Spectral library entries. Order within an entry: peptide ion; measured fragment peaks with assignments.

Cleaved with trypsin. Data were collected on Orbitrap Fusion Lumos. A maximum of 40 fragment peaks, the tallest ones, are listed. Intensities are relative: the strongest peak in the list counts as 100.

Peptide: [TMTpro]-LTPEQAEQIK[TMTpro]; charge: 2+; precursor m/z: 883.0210
[191.152,8]
[213.404,6]
[226.822,100]
[230.170,17]
[233.186,7]
[250.257,6]
[257.841,6]
[305.213,10] = intact tag
[335.004,6]
[368.895,7]
[390.304,9] = a1
[394.971,6]
[409.420,6]
[418.299,63] = b1
[451.319,52] = y1
[477.115,9]
[491.354,9] = a2
[519.346,68] = b2
[564.402,17] = y2
[692.465,17] = y3
[720.886,8]
[781.849,6]
[801.220,8]
[821.502,15] = y4
[835.482,8]
[874.021,14] = prec-H2O++
[892.541,22] = y5
[1073.581,17] = b7
[1201.635,31] = b8
[1246.696,52] = y8
[1314.721,15] = b9
[1347.747,19] = y9
[1460.824,9]
[1603.912,31]
[1605.896,42]
[1607.913,11]
[1609.919,33]
[1699.827,8]
Estimated confidence: 99%

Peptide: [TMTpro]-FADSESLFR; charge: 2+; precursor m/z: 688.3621
[120.081,5] = immonium F
[158.092,5] = y1-NH3
[175.119,15] = y1
[226.826,12]
[230.170,6]
[299.171,7]
[305.160,10] = y2-NH3
[322.188,4] = y2
[424.289,4] = a1
[428.214,5]
[435.272,4] = y3
[451.319,6]
[452.284,10] = b1
[508.341,14]
[522.302,23] = y4
[523.317,5] = b2
[621.425,13]
[638.347,20] = b3
[679.357,5] = prec-H2O++
[725.377,6] = b4
[738.376,67] = y6
[834.539,3]
[853.405,6] = y7
[854.420,12] = b5
[923.442,9] = b6-H2O
[924.440,12] = y8
[941.452,14] = b6
[1036.530,4] = b7-H2O
[1054.537,6] = b7
[1071.509,6]
[1144.547,3]
[1146.554,6]
[1197.555,5]
[1198.562,11]
[1199.551,5]
[1203.575,17]
[1214.579,42]
[1216.580,81]
[1220.598,100]
[1249.595,6]
Estimated confidence: 99%

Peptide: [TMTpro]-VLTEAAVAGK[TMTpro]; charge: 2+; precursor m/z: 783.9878
[226.822,13]
[230.170,27]
[232.177,5]
[305.214,26] = intact tag
[376.288,33] = a1
[388.289,6]
[404.283,97] = b1
[451.320,22] = y1
[486.254,4]
[489.370,4] = a2
[508.341,66] = y2
[517.366,49] = b2
[579.378,86] = y3
[618.414,28] = b3
[678.447,40] = y4
[719.460,6] = a4
[729.448,7] = b4-H2O
[747.457,46] = b4
[749.484,35] = y5
[774.984,11] = prec-H2O++
[790.499,4] = a5
[818.493,58] = b5
[820.520,35] = y6
[861.534,6] = a6
[889.530,86] = b6
[949.563,20] = y7
[960.604,6] = a7
[988.598,67] = b7
[1050.610,31] = y8
[1059.636,36] = b8
[1116.655,9] = b9
[1163.694,43] = y9
[1262.767,8]
[1337.808,15]
[1391.829,4]
[1393.840,6]
[1405.838,35]
[1407.832,30]
[1409.843,65]
[1411.851,100]
Estimated confidence: 99%